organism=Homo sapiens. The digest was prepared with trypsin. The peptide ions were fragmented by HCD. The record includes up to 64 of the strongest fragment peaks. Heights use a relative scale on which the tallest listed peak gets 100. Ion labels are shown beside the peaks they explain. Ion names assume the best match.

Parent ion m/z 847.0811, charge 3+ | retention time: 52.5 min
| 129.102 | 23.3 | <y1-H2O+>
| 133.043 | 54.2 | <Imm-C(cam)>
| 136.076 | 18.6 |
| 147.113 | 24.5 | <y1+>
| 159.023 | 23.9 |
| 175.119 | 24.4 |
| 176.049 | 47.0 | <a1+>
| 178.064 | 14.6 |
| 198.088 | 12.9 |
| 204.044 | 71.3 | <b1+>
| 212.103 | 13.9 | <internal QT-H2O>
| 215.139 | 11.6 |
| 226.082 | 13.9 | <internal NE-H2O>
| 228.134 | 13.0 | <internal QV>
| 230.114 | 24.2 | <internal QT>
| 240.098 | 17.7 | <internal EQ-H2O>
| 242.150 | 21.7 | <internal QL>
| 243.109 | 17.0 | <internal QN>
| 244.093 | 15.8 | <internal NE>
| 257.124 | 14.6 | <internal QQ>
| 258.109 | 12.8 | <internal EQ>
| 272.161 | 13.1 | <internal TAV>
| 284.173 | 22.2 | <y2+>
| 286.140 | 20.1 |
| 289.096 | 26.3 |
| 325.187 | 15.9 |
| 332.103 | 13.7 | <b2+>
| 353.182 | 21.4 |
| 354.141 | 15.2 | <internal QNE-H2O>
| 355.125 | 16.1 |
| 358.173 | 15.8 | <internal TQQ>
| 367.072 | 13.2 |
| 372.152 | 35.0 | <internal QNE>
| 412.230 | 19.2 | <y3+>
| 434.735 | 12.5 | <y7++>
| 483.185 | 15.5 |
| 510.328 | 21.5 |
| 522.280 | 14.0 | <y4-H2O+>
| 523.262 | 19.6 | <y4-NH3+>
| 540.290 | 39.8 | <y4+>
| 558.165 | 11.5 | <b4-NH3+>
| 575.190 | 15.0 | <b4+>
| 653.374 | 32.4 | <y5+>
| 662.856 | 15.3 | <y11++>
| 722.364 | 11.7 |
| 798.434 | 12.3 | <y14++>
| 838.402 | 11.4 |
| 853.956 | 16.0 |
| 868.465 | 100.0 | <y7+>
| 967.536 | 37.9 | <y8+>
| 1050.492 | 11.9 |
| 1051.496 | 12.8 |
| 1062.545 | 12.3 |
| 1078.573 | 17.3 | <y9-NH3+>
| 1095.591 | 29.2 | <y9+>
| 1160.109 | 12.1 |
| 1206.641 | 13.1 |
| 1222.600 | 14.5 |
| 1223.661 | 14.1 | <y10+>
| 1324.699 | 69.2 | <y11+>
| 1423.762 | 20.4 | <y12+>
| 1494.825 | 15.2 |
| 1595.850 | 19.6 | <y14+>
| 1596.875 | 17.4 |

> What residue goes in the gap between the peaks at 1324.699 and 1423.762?
The separation is 99.063, consistent with valine (V) at residue mass 99.068.

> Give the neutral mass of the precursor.
From (m/z − 1.00728) × 3 we get 2538.221 Da.

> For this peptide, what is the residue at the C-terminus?
K = lysine.

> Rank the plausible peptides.
1) [Carbamyl]-C[Carbamidomethyl]QNEQLQTAVTQQVSQIQQHK (prob. 0.99)